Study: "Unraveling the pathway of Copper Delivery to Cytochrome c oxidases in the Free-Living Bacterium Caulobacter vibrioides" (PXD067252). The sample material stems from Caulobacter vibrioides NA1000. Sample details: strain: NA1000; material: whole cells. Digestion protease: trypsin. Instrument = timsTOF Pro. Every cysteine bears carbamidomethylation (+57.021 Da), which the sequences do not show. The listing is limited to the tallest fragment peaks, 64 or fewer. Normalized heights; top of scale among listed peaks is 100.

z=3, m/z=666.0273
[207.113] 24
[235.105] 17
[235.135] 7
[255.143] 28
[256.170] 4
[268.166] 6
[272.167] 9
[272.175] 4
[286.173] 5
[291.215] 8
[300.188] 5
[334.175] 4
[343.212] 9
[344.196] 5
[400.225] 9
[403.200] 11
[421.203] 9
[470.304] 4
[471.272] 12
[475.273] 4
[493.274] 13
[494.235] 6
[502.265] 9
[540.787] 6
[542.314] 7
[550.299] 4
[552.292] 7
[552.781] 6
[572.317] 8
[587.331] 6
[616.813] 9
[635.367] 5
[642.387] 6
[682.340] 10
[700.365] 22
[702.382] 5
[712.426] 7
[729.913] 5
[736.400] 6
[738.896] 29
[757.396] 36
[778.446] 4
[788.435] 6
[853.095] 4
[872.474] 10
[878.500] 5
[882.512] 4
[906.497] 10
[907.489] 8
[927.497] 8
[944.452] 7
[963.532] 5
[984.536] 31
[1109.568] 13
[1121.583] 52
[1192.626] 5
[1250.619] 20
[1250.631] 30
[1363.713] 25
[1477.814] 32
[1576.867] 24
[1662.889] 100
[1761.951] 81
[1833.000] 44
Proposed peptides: {"YAVSVIIEHGGLGGATAGAPR": "99%"}
PTMs: none
Precursor error: +3.2 ppm
Matched intensity: 71%
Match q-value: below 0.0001
From protein: Cell elongation specific D,D-transpeptidase (CCNA_01615, A0A0H3C8J0)
Organism: Caulobacter vibrioides
Observed mass: 1995.060 Da
Residues the ladder does not order: G11-L12, G14-A15, P20-R21
Peak labels: 207.113 = a2, 235.105 = b2, 255.143 = y2-NH3, 268.166 = internal VSV-H2O, 272.175 = y2, 286.173 = internal VSV, 334.175 = b3, 343.212 = y3, 400.225 = y4, 403.200 = b4-H2O, 421.203 = b4, 471.272 = y5, 493.274 = internal IIEH, 502.265 = b5-H2O, 552.292 = y13-H2O 2+, 552.781 = y13-NH3 2+, 572.317 = y6, 616.813 = y14-H2O 2+, 700.365 = y8, 738.896 = y16 2+, 757.396 = y9, 788.435 = y17 2+, 872.474 = y19-H2O 2+, 927.497 = y11, 984.536 = y12, 1121.583 = y13, 1250.619 = y14, 1363.713 = y15, 1662.889 = y18, 1761.951 = y19, 1833.000 = y20